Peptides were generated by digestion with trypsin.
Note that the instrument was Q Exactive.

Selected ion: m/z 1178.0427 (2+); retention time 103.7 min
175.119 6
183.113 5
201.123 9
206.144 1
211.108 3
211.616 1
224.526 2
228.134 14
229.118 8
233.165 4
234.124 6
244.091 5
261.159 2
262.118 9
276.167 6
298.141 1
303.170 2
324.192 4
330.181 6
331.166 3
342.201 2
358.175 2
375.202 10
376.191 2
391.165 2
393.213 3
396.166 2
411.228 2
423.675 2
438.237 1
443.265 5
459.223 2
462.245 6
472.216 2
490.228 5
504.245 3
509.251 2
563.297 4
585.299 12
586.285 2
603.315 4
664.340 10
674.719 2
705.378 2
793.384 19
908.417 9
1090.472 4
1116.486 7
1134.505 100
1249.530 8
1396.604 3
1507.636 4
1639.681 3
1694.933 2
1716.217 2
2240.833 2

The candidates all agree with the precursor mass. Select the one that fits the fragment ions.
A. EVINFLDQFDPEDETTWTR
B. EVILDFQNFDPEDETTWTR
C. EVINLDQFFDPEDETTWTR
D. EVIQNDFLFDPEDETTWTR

(A)
Matched b and y ions: 14 for A, 12 for B, 12 for C and 12 for D.

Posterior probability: 99%
Matched peaks:
ion	m/z
y1 +R	175.119
y2 +T	276.167
y3 +W	462.245
y4 +T	563.297
y5 +T	664.340
y6 +E	793.384
y7 +D	908.417
y9 +PE	1134.505
y10 +D	1249.530
y11 +F	1396.604
y13 +DQ	1639.681
b2 +EV	229.118
b3 +I	342.201
b5 +NF	603.315
y9-H2O	1116.486
y12-NH3	1507.636
b2-H2O	211.108
b3-H2O	324.192
b4-H2O	438.237
b5-H2O	585.299
b5-NH3	586.285
a2	201.123
internal IN	228.134
internal FL-CO	233.165
internal NF-CO	234.124
internal DQ	244.091
internal FL	261.159
internal NF	262.118
internal INF	375.202
internal NFLD	490.228
internal FLDQ	504.245